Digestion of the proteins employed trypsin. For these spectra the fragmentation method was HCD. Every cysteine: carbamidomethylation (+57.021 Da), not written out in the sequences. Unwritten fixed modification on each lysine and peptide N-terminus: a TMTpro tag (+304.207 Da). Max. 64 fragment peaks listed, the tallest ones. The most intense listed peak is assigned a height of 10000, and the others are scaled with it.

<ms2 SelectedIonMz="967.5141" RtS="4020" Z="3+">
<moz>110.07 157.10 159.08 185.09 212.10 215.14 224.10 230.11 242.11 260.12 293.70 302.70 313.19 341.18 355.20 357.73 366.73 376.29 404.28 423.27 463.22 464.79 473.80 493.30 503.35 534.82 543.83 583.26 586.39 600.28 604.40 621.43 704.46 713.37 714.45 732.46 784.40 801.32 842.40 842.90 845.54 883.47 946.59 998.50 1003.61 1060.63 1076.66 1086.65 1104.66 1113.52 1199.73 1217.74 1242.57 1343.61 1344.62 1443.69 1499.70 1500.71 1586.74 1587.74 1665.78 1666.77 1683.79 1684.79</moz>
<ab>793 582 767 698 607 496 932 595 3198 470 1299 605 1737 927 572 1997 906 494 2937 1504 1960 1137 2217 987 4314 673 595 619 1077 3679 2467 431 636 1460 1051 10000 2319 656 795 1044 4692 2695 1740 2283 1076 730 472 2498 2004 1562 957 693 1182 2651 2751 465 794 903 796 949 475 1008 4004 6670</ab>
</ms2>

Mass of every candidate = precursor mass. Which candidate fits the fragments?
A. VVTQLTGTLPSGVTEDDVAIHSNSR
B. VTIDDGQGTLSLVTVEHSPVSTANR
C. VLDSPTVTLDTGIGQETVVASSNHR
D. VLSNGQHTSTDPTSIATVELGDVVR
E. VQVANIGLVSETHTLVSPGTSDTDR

(A)
How many b and y ions match? 22 for A, 1 for B, 2 for C, 2 for D and 1 for E.

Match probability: 0.99
Interpreted peaks: 110.07 [immonium H], 157.10 [int. GV], 159.08 [int. TG], 185.09 [int. PS], 212.10 [int. TQ-H2O], 215.14 [int. LT], 224.10 [int. PSG-H2O], 230.11 [int. TQ], 242.11 [int. PSG], 260.12 [int. TGT], 341.18 [int. PSGV], 355.20 [int. LPSG], 376.29 [a1+], 404.28 [b1+], 463.22 [y4+], 503.35 [b2+], 583.26 [y5-NH3+], 586.39 [b3-H2O+], 600.28 [y5+], 604.40 [b3+], 704.46 [a4+], 713.37 [y6+], 714.45 [b4-H2O+], 732.46 [b4+], 784.40 [y7+], 842.40 [y16++], 842.90 [y16++ isotope], 845.54 [b5+], 883.47 [y8+], 946.59 [b6+], 998.50 [y9+], 1003.61 [b7+], 1076.66 [a8+], 1086.65 [b8-H2O+], 1104.66 [b8+], 1113.52 [y10+], 1199.73 [b9-H2O+], 1217.74 [b9+], 1242.57 [y11+], 1343.61 [y12+], 1344.62 [y12+ isotope], 1499.70 [y14+], 1500.71 [y14+ isotope], 1586.74 [y15+], 1587.74 [y15+ isotope], 1665.78 [y16-H2O+], 1666.77 [y16-NH3+], 1683.79 [y16+], 1684.79 [y16+ isotope]